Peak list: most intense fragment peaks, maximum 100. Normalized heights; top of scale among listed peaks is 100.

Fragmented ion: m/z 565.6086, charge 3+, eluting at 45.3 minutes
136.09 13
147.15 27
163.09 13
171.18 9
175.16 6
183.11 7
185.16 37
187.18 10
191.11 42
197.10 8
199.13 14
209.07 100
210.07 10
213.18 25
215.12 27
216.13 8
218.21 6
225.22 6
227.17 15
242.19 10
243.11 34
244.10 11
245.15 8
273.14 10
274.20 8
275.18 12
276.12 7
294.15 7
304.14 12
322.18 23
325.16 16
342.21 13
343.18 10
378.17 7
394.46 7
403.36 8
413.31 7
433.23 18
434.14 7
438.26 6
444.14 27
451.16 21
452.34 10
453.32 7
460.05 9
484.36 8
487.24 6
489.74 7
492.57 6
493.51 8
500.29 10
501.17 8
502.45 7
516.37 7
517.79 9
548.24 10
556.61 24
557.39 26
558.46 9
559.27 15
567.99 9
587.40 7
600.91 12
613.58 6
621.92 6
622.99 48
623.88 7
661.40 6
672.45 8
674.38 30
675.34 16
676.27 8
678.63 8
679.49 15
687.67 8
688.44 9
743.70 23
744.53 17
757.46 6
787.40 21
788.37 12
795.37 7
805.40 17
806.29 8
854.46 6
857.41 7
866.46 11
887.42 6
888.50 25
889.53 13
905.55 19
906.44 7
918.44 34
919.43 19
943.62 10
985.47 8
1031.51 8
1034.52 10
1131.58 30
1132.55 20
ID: EGLELPEDEEEKKK with a sodium ion in place of a proton (+21.982 Da); the site is not settled
ID confidence: 90%
Alternatives: none
Interpreted peaks:
- y1, 147.15
- b2-H2O, 191.11
- b2, 209.07
- y2, 275.18
- a3, 294.15
- b3-H2O, 304.14
- b3, 322.18
- y3, 403.36
- b4-H2O, 433.23
- b4-H2O 13C, 434.14
- b4, 451.16
- y8(2+) or b9(2+), 517.79
- y10(2+), 622.99
- y11(2+), 687.67
- y7-NH3, 888.50
- y7-NH3 13C, 889.53
- y7 or b8, 905.55
- y8 or b9, 1034.52
- y9, 1131.58
- y9 13C, 1132.55

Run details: Species in the dataset: Homo sapiens and Mus musculus. The study asks whether disrupting selenocysteine metabolism upstream of GPX4 drives oxidative cell death, measuring protein S-cysteinylation. PSTK-knockout human HT-1080 cells and Txnrd1-knockout mouse Pfa1 cells were treated with or without buthionine sulfoximine to deplete glutathione, in the presence of liproxstatin-1, and cysteinylated, NEM-capped and unmodified cysteines were quantified in the same run. Sample conditions: extract: in-gel tryptic digest. Digest: trypsin. Note that the data were acquired on Orbitrap Fusion Lumos with HCD fragmentation. Low-resolution MS/MS; allow 0.5 m/z on fragment masses.